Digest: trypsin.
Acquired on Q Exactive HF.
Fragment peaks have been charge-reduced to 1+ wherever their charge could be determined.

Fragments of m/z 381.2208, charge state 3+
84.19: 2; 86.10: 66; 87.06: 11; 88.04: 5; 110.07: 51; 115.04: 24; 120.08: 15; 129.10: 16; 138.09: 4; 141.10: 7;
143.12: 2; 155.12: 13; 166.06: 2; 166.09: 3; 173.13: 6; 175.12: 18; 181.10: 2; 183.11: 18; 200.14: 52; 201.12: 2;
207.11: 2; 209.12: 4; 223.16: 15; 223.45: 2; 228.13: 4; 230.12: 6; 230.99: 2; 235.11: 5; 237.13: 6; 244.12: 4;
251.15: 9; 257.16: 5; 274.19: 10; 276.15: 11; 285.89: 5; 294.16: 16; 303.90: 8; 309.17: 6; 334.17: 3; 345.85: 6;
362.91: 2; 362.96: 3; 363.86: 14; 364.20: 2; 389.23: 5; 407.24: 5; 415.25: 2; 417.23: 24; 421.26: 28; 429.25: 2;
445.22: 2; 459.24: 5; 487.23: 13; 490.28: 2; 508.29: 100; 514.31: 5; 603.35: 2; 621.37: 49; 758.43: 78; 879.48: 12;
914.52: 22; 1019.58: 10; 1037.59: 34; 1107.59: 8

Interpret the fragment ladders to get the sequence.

The precursor at m/z 381.2208 with charge 3+ has a neutral mass of 1140.641 Da.

y series, reading in from the C-terminus, initial value water plus a proton (19.018):
y1 175.12: +156.10 = R
y2 274.19: +99.07 = V
y3 421.26: +147.07 = F
y4 508.29: +87.03 = S
y5 621.37: +113.08 = L/I
y6 758.43: +137.06 = H
y? 914.52: +156.09 = possibly R, or G + V
Interval from the last y ion to the full peptide (MH+): 227.13 = possibly A + R, or L/I + N, or Q + V

Together the steps give <227.13><156.09>HLSFVR, with each open stretch written as its mass. Each L may be isoleucine.

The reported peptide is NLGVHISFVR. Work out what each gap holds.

227.13: NL, 227.127 by calculation
156.09: GV, 156.090 by calculation
Whole peptide: calculated 1140.640 Da, measured 1140.641.

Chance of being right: 0.99
Fragment annotation: 175.12 is y1, 274.19 is y2, 421.26 is y3, 508.29 is y4, 621.37 is y5, 758.43 is y6, 429.25 is y7^2+, 914.52 is y8, 514.31 is y9^2+, 228.13 is b2, 490.28 is y4-H2O, 309.17 is b6-NH3^2+, 87.06 is a1, 200.14 is a2, 257.16 is a3, 173.13 is internal IS-CO, 183.11 is internal IS-H2O, 201.12 is internal IS, 207.11 is internal SF-CO, 223.16 is internal HI-CO, 235.11 is internal SF, 237.13 is internal VH, 251.15 is internal HI, 294.16 is internal GVH, 334.17 is internal SFV, 407.24 is internal LGVH, 86.10 is immonium L/I, 110.07 is immonium H, 120.08 is immonium F